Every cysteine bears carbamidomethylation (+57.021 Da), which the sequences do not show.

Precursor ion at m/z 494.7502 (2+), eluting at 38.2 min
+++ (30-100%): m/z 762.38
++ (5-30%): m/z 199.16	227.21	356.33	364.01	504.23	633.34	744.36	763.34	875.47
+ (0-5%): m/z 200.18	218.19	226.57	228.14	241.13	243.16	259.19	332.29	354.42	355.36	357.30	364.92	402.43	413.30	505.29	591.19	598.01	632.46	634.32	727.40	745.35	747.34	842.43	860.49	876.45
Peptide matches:
1. LIEEGDNAK	toss-up, 50%
2. LLEEGDNAK	toss-up, 50%
The sequence fits with Ile and with Leu.
Explained peaks (first sequence): a(2) at 199.16, y(2) at 218.19, b(2) at 227.21, y(3) at 332.29, b(3) at 356.33, b(3) iso1 at 357.30, y(5) at 504.23, y(5) iso1 at 505.29, y(6) at 633.34, y(6) iso1 at 634.32, y(7)-H2O at 744.36, y(7) at 762.38, y(7) iso1 at 763.34, b(8) at 842.43, y(8) at 875.47, y(8) iso1 at 876.45

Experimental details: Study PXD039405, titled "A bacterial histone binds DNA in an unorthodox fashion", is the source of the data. Whole cell extracts or sucrose-gradient fractions digested with LysC/trypsin (iST PreOmics kit); nano-LC C18 with DMSO/formic acid gradients; data-dependent positive mode on Q Exactive (HCD) or LTQ Orbitrap Velos (CID); MaxQuant label-free quantification. Sample conditions: organism: Bdellovibrio bacteriovorus; material: cells; extract: sucrose gradient top fraction (soluble cytosolic proteins); method: LTQ Orbitrap Velos, CID, 120 min stepped gradient. Peptides were generated by digestion with trypsin. Fragmentation used: CID. MS2 resolution: low (0.5 m/z tolerance).